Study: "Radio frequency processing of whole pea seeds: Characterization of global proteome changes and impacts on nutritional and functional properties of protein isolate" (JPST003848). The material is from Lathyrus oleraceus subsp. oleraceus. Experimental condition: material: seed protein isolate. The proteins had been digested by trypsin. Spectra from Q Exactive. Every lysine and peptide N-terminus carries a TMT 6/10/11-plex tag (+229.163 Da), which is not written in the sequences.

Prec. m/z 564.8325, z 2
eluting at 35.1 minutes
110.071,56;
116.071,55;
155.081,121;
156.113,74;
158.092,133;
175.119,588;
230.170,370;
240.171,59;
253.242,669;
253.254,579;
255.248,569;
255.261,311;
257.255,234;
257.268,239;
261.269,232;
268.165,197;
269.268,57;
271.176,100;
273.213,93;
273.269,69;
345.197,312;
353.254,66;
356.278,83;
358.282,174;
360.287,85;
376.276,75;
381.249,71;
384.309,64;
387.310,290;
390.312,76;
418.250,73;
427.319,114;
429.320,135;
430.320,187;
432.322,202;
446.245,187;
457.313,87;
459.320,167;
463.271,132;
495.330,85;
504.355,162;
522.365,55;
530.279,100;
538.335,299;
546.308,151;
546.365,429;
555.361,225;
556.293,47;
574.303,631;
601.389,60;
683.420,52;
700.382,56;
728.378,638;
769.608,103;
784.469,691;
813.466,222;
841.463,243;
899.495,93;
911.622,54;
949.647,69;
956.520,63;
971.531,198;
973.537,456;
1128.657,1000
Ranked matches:
1. DTQPGLLR: 0.99
Mods: only the fixed ones
Molecular formula: C46[13C]4H86N13[15N]O15
Share of listed intensity explained: 46%
Bonds covered: 6 of 7
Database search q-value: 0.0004
Source protein: NAD-dependent epimerase/dehydratase domain-containing protein (KIW84_063590, A0A9D4W9Y0)
Position in protein: 299-306
Assignments:
mz,ion
1128.657,prec
784.469,y7
728.378,b5
574.303,b3
175.119,y1
230.170,whole tag
345.197,b1
538.335,y5-NH3
841.463,b6
555.361,y5
813.466,a6
268.165,int PGL
446.245,b2
546.308,a3
158.092,y1-NH3
271.176,y2-NH3
418.250,a2
381.249,int PGLL
700.382,a5
683.420,y6
556.293,b3-H2O